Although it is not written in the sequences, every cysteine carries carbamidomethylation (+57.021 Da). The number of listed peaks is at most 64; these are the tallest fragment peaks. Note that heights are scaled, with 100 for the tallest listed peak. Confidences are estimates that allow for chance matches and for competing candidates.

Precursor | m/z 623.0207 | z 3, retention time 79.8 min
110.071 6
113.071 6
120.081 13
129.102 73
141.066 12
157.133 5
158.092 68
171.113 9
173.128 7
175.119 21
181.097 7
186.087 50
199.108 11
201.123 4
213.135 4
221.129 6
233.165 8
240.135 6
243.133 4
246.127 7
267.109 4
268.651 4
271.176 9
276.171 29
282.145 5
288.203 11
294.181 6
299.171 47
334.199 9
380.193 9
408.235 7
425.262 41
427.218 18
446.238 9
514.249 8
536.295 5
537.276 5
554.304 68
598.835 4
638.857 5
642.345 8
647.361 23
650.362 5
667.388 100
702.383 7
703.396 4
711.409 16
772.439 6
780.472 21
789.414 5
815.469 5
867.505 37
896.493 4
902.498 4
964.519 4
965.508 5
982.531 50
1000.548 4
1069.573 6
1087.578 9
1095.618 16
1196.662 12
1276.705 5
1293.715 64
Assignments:
175.12  y1 +R
288.20  y2 +L
425.26  y3 +H
213.14  y3^2
554.30  y4 +E
667.39  y5 +I
334.20  y5^2
780.47  y6 +I
867.51  y7 +S
982.53  y8 +D
1095.62  y9 +I
1196.66  y10 +T
598.84  y10^2
1293.72  y11 +P
647.36  y11^2
711.41  y12^2 +K
186.09  b2 +NA
299.17  b3 +L
446.24  b4 +F
772.44  b7 +KPT
1000.55  b9 +ID
1087.58  b10 +S
408.24  y3-NH3
536.30  y4-H2O
537.28  y4-NH3
268.65  y4-H2O^2
650.36  y5-NH3
964.52  y8-H2O
965.51  y8-NH3
282.15  b3-NH3
1069.57  b10-H2O
158.09  a2
271.18  a3
171.11  int PT-CO
173.13  int SI-CO
181.10  int PT-H2O
199.11  int PT
201.12  int SI
243.13  int IE
267.11  int EH
276.17  int FK
380.19  int IEH
427.22  int PTID
514.25  int PTIDS
110.07  imm. H
120.08  imm. F
Rank 1: NALFKPTIDSIIEHLR (confidence 99%)
Mods: none | Formula: C85H139N23O24 | Calculated mass: 1866.0363 Da | Error: +2.1 ppm | Explained intensity: 83% | Bonds covered: 14 of 15 | Protein's organism: Homo sapiens

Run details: The origin of the sample is Homo sapiens. Recorded for this sample: clinical group: histologically normal; time: adult; material: frontal cortex; extract: basic reversed-phase peptide fractionation; method: basic reversed-phase fractionation, LTQ Orbitrap Elite; fraction: 07. Fragmentation by HCD.